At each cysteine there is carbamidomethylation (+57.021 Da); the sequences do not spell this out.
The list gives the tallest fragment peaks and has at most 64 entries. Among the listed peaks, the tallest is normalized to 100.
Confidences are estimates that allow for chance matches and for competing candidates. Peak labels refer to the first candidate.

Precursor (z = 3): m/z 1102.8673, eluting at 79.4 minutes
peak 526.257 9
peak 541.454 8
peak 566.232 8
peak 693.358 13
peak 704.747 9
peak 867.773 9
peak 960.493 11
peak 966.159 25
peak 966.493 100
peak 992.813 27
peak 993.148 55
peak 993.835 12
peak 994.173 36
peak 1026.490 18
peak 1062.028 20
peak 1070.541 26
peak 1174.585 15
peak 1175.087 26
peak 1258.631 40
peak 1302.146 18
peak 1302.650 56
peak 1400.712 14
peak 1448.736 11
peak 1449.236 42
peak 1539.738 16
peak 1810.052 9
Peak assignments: 693.358 (b7-H3PO4), 966.159 (y27+++), 1062.028 (y19++), 1174.585 (y21++), 1175.087 (y21++ M+1), 1258.631 (y23++), 1302.146 (y24++), 1448.736 (y27++)
Best candidate: TQT[Phospho]PPVSPAPQPTEERLPSSPVYEDAASFK
Probability: 45%
Other contenders: T[Phospho]QTPPVSPAPQPTEERLPSSPVYEDAASFK (10%)
Measured neutral mass: 3305.580 Da

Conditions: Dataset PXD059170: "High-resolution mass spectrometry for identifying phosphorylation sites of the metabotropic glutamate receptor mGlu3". The specimen is from Homo sapiens. Sample details: strain: HEK293F; material: purified mGlu3-beta-arrestin1-scFv30 protein complex; genotype: co-expression of FLAG-mGlu3, beta-arrestin1-scFv30 and GRK2; medium: SMM293-TII expression medium; time: 48 h post-transfection; extract: Fe-NTA phosphopeptide enrichment of tryptic digest. Digest: trypsin. Instrument: Orbitrap Fusion (fragmentation by CID).